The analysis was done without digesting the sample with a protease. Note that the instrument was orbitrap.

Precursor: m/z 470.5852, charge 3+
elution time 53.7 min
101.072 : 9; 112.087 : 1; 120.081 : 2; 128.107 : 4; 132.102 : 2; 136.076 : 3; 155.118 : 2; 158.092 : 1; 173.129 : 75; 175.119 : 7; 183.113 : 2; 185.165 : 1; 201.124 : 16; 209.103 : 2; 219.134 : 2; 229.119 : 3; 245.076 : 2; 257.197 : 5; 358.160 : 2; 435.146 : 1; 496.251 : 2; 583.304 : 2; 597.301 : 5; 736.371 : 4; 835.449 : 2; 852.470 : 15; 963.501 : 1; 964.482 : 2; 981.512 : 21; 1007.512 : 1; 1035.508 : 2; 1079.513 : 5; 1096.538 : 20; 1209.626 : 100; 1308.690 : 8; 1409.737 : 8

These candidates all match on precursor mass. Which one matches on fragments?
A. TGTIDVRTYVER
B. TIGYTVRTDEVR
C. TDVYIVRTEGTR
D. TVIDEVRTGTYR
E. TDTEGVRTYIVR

Answer: D
Matched ions (b and y): 3 for A, 3 for B, 2 for C, 9 for D and 2 for E.

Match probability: 99%
Fragment matches: 112.087 imm. R-NH3, 136.076 imm. Y, 158.092 y1-NH3, 173.129 a2, 175.119 y1, 183.113 b2-H2O, 201.124 b2, 229.119 int. ID, 245.076 int. DE, 358.160 int. IDE, 496.251 y4, 597.301 y5, 736.371 y6-NH3, 835.449 y7-NH3, 852.470 y7, 963.501 y8-H2O, 964.482 y8-NH3, 981.512 y8, 1079.513 y9-NH3, 1096.538 y9, 1209.626 y10, 1308.690 y11, 1409.737 precursor